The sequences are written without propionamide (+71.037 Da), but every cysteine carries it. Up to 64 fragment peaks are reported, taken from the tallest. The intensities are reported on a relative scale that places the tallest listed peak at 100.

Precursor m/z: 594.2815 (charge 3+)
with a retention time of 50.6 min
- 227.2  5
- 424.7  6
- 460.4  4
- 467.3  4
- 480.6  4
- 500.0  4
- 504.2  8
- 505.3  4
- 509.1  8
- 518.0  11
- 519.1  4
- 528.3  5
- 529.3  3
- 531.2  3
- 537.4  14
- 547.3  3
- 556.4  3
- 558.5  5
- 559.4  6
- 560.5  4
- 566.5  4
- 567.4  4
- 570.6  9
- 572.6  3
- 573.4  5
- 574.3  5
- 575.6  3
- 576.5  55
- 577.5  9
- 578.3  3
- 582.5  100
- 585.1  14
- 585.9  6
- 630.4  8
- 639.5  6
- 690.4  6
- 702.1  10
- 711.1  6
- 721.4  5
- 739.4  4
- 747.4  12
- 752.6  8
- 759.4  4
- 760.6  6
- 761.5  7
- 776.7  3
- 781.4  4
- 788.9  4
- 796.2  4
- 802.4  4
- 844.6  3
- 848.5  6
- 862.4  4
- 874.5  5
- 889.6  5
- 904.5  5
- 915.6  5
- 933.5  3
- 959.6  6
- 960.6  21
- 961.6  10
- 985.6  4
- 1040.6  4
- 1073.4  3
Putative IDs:
1. DGSTWTTIATGVSNENK | 0.99
Formula: C74H117N21O30; Calculated monoisotopic mass: 1779.8275 Da; Precursor mass error: -2.7 ppm; Precursor neutral mass: 1779.823 Da; Residues the ladder does not order: D1-T4, T7-I8, V12-S13, N14-K17
Interpreted peaks: 460.4 -> y9++, 504.2 -> y4, 518.0 -> b10++, 537.4 -> b11-H2O++, 547.3 -> b5, 567.4 -> y11++, 630.4 -> b13-H2O++ or b6-H2O, 690.4 -> y6, 702.1 -> y13-H2O++, 711.1 -> y13++, 747.4 -> y7, 848.5 -> y8, 862.4 -> b8, 933.5 -> b9

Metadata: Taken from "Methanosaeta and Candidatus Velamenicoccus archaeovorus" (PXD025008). Sample conditions: run type: fraction series; organism: Methanosaeta and Candidatus Velamenicoccus archaeovorus (enrichment culture); material: cells; medium: methanogenic medium with limonene as carbon source; fraction: gel slice 02. Enzymatic digestion was performed using trypsin. Instrument and fragmentation method: LTQ Orbitrap Velos, CID. The fragment scans are low resolution (about ±0.5 m/z).